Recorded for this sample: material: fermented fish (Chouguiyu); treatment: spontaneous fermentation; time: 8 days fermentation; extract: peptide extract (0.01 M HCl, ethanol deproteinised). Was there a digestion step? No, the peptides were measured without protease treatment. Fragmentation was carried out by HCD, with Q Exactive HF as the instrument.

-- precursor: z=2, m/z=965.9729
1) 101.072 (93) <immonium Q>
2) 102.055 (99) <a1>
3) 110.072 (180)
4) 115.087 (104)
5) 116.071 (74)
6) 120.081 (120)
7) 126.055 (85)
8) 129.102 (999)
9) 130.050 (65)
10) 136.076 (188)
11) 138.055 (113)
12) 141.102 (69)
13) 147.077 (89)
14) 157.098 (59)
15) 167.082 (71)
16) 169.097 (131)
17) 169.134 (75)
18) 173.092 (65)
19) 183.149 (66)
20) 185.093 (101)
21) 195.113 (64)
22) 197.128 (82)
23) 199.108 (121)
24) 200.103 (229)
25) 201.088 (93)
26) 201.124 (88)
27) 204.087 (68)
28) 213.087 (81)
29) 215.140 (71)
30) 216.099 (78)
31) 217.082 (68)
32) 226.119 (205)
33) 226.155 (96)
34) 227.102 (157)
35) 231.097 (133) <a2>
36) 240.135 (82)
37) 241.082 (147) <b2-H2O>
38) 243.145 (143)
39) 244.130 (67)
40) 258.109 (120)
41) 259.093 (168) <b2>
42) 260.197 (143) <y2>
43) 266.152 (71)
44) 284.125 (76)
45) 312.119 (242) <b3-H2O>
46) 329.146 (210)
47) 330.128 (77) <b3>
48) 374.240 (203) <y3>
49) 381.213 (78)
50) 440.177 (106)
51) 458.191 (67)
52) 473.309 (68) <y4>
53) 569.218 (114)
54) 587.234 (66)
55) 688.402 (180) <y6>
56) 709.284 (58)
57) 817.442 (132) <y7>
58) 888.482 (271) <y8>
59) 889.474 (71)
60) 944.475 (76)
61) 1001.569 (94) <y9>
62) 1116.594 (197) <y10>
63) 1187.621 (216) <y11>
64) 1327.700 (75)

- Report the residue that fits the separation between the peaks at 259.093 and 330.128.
  gap=71.035; residue=alanine (A); residue mass=71.037

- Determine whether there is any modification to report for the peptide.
  No.

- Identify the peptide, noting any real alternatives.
  EEAEERADIAESQVNKL
Confidence: 99%

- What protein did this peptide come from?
  Slow skeletal muscle myosin heavy chain isoform 1 (V5RFJ8), residues 1908 to 1924.